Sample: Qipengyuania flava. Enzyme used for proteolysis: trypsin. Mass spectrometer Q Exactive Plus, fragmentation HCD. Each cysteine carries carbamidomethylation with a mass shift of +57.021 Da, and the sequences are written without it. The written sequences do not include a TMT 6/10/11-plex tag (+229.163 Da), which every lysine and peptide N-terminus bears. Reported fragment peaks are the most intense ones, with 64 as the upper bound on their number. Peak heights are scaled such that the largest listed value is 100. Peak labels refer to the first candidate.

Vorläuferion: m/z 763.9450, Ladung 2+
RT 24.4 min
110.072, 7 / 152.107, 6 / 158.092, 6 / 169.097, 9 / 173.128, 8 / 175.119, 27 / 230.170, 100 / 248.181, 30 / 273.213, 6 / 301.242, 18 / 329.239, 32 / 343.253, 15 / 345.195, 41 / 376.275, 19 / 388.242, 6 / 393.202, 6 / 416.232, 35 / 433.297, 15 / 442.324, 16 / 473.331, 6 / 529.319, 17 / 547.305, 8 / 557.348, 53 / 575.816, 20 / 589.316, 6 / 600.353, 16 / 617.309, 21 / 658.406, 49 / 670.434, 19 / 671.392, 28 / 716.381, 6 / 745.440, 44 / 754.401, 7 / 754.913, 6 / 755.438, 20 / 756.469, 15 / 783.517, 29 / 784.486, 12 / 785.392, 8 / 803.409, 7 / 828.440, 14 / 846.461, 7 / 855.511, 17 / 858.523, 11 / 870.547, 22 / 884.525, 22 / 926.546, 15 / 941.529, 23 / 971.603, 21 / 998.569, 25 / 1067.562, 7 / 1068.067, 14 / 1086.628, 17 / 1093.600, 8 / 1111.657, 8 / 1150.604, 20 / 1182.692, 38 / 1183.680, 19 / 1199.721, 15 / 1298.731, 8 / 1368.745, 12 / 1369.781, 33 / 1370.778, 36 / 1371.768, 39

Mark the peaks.
175.119: y1 | 756.469: y8 | 884.525: y10 | 998.569: y11 | 1111.657: y12 | 1182.692: y13 | 345.195: b1 | 416.232: b2 | 529.319: b3 | 828.440: b7 | 941.529: b8 | 158.092: y1-NH3 | 754.401: b6-NH3 | 388.242: a2 | 755.438: p-NH3++ | 230.170: tag ion

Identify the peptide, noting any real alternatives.
DAINGAGLIAGIGR, probability 0.99
Probably mixed in: VIDIISPQGK, 2+, precursor 764.48. Ions: 376.275: y1 | 433.297: y2 | 442.324: b2 | 557.348: b3 | 658.406: y4 | 670.434: b4 | 745.440: y5 | 783.517: b5 | 858.523: y6 | 870.547: b6 | 971.603: y7 | 1086.628: y8 | 1199.721: y9